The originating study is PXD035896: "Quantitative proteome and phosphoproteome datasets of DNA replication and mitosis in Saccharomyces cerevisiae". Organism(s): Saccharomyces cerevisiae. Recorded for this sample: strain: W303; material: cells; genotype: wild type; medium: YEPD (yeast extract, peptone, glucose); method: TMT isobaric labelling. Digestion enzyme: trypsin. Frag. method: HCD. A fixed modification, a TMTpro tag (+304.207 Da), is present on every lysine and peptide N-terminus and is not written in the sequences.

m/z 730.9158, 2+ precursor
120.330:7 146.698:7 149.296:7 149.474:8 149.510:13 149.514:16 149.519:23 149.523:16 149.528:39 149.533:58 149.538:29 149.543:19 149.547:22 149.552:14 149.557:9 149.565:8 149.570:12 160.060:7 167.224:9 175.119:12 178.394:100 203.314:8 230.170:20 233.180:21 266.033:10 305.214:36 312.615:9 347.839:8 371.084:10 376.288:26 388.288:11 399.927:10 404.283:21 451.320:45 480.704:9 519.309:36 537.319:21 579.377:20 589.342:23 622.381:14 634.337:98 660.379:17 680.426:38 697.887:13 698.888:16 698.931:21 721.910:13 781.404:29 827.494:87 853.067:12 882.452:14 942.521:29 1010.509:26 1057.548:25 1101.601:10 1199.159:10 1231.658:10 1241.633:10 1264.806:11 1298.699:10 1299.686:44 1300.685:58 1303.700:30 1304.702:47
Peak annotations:
- 634.337: b3
- 827.494: y4
- 451.320: y1
- 680.426: y3
- 519.309: b2
- 305.214: intact tag
- 942.521: y5
- 781.404: b4
- 1010.509: b6
- 376.288: a1
- 1057.548: y6
- 404.283: b1
- 579.377: y2
- 882.452: b5
- 721.910: precursor-H2O++
Call: VDN[+0.9840]FTQK (high)
Calculated monoisotopic mass: 1459.8168 Da; Share of listed intensity explained: 37%; Protein match: Nascent polypeptide-associated complex subunit alpha (EGD2, P38879); Position in protein: 71-77; Protein's organism: Saccharomyces cerevisiae; Neutral mass: 1459.817 Da